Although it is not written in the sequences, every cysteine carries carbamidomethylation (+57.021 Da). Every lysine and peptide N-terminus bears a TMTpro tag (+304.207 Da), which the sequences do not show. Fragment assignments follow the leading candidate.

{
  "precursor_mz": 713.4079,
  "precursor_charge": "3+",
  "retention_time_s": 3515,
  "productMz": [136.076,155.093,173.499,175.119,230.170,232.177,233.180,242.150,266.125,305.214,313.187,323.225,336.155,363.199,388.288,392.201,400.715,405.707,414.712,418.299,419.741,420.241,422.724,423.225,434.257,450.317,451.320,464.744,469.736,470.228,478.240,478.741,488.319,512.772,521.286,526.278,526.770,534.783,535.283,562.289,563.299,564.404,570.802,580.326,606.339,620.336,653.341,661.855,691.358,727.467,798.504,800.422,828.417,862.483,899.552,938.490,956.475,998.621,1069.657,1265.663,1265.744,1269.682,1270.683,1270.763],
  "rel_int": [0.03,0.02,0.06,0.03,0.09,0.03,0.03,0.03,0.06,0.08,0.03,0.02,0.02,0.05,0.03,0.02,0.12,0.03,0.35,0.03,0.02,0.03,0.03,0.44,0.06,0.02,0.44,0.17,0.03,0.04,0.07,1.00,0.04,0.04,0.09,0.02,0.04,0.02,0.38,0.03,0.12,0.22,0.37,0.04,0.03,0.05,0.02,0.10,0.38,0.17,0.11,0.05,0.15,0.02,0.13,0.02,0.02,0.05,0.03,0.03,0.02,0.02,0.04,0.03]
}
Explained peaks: 451.32 (y1 +K), 564.40 (y2 +I), 727.47 (y3 +Y), 798.50 (y4 +A), 899.55 (y5 +T), 998.62 (y6 +V), 1069.66 (y7 +A), 434.26 (b1 +E), 563.30 (b2 +E), 691.36 (b3 +Q), 828.42 (b4 +H), 414.71 (b4++), 956.48 (b5 +Q), 478.74 (b5++), 535.28 (b6++ +L), 570.80 (b7++ +A), 620.34 (b8++ +V), 405.71 (b4-H2O++), 469.74 (b5-H2O++), 470.23 (b5-NH3++), 526.28 (b6-H2O++), 526.77 (b6-NH3++), 562.29 (b7-NH3++), 661.86 (b9-H2O++), 800.42 (a4), 242.15 (internal-QL), 266.13 (internal-QH), 313.19 (internal-QLA), 336.16 (internal-TAY), 136.08 (immonium Y), 305.21 (tag ion)
Peptide call: EEQHQLAVTAYIK (confidence 99%)
Mods: only the fixed ones
Calculated monoisotopic mass: 2137.2028 Da
Bond coverage: 12 of 12
Organism: Rattus norvegicus
Observed mass: 2137.202 Da

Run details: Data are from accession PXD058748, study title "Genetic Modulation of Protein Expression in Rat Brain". Organism(s): Rattus norvegicus. The proteins had been digested by trypsin. Instrument and fragmentation method: Orbitrap Fusion, HCD.